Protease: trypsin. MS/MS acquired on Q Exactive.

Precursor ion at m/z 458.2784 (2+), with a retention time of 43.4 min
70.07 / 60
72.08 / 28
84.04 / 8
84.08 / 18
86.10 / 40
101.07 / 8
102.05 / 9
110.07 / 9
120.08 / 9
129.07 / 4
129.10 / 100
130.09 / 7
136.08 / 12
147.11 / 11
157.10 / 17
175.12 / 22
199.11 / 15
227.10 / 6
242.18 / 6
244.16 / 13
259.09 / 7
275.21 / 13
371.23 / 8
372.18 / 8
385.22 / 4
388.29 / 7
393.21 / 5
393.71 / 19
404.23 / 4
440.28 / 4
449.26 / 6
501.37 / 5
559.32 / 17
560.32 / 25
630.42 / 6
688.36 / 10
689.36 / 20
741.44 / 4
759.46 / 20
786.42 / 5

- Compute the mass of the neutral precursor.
  Take the m/z, subtract 1.00728, multiply what remains by 2, and you get 914.542 Da.

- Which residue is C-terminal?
  Lysine, K.

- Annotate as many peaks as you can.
  a2 129.10, imm L/I 86.10, imm V 72.08, y6 759.46, imm K-NH3 84.08, b2 157.10, y2 275.21, y1 147.11, imm E 102.05, int EEI 372.18, y6-H2O(2+) 371.23, imm E-H2O 84.04, y1-NH3 130.09, y3 388.29, int EE 259.09, y5 630.42, int IK 242.18, y4 501.37, y6-H2O 741.44

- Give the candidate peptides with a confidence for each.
  - GVEEIIKK (99%)

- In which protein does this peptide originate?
  E2.7.3.3 (MEDL_47890, A0A8S3TNL7), residues 705 to 712 (shared; other genes: 1).

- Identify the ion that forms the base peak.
  m/z 129.10 = a2; the first 2 residues (GV), charge 1+, minus CO.

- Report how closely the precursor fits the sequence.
  The m/z should be 458.2791 in theory, so the error is -1.6 ppm.

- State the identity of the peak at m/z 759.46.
  The annotation at m/z 759.46 is y6, which stands for the last 6 residues (EEIIKK), charge 1+.